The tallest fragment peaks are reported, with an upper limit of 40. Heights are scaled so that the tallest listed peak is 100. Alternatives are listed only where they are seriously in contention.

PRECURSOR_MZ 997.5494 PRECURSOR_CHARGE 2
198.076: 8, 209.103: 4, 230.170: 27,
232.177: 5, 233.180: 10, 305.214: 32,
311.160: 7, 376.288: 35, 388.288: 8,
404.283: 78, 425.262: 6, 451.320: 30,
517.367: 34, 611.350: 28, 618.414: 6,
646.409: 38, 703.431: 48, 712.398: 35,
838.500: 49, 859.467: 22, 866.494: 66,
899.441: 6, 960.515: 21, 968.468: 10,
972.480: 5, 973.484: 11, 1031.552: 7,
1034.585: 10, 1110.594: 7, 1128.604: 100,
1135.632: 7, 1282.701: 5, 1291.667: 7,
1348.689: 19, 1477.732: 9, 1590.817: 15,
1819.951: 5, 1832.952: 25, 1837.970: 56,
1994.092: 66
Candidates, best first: {"(tmtpro)-VLEGYPATFTC(cam)K(tmtpro)": "99%"}
Modified residues: a TMTpro tag on the N-terminus, carbamidomethylation on C11 and a TMTpro tag on K12; Mass error: +0.1 ppm; Share of listed intensity explained: 80%; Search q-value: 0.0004; Species: Python bivittatus; Residues whose order the peaks leave open: none
Peaks accounted for:
198.076: 8 [n/a], 209.103: 4 [n/a], 230.170: 27 [n/a],
232.177: 5 [n/a], 233.180: 10 [n/a], 305.214: 32 [cleaved tag],
311.160: 7 [n/a], 376.288: 35 [a1], 388.288: 8 [n/a],
404.283: 78 [b1], 425.262: 6 [n/a], 451.320: 30 [y1],
517.367: 34 [b2], 611.350: 28 [y2], 618.414: 6 [a3],
646.409: 38 [b3], 703.431: 48 [b4], 712.398: 35 [y3],
838.500: 49 [a5], 859.467: 22 [y4], 866.494: 66 [b5],
899.441: 6 [n/a], 960.515: 21 [y5], 968.468: 10 [n/a],
972.480: 5 [n/a], 973.484: 11 [n/a], 1031.552: 7 [y6],
1034.585: 10 [b7], 1110.594: 7 [y7-18], 1128.604: 100 [y7],
1135.632: 7 [b8], 1282.701: 5 [b9], 1291.667: 7 [y8],
1348.689: 19 [y9], 1477.732: 9 [y10], 1590.817: 15 [y11],
1819.951: 5 [n/a], 1832.952: 25 [n/a], 1837.970: 56 [n/a],
1994.092: 66 [parent]

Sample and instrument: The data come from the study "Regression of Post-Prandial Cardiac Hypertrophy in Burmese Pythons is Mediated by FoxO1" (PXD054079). Source organism: Python bivittatus. Sample details: material: heart ventricle tissue; mixed: pooled feeding timepoints (TMT multiplex). The proteins underwent trypsin digestion. For these measurements the instrument was Q Exactive HF-X. Where isotope peaks gave a fragment's charge, it was converted to its singly charged m/z.